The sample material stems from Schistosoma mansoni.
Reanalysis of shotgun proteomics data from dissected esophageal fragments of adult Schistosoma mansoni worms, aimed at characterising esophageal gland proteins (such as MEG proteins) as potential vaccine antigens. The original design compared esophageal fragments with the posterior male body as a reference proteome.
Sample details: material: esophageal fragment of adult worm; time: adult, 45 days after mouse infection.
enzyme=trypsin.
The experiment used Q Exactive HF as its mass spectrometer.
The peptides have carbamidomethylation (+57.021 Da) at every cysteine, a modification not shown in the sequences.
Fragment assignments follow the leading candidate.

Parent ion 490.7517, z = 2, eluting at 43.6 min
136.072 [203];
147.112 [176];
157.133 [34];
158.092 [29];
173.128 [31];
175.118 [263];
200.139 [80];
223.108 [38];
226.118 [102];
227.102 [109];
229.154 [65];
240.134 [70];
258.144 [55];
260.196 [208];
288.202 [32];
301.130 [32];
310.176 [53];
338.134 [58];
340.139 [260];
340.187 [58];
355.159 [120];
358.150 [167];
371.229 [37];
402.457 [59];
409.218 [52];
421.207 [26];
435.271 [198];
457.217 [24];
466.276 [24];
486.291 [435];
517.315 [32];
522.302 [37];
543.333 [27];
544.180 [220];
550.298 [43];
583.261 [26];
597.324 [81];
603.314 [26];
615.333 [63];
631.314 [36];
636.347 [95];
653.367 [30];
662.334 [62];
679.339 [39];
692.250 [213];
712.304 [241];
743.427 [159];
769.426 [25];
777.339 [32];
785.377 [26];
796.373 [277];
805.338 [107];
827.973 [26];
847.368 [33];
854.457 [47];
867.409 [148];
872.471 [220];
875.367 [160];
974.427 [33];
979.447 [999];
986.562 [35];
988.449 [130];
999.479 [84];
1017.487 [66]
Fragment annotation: 175.12 y1+ +R, 409.22 y3+ +FS, 522.30 y4+ +L, 636.35 y5+ +N, 796.37 y6+ +C, 867.41 y7+ +A, 158.09 y1-NH3+, 157.13 a2+
Leading candidate: LACNLFSR, 0.90
PTMs: only the fixed ones | Molecular formula: C42H69N13O12S | Theoretical neutral mass: 979.4909 Da | Mass error: -2.1 ppm | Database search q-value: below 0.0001 | Observed mass: 979.489 Da | Order taken from the database: F6-S7
Another precursor seems to contribute: VGYHPQEYIEKEPELK/4 at m/z 490.50, with 147.11 y1+, 260.20 y2+, 457.22 b4+, 486.29 y4+, 615.33 y5+, 743.43 y6+, 872.47 y7+, 974.43 b8+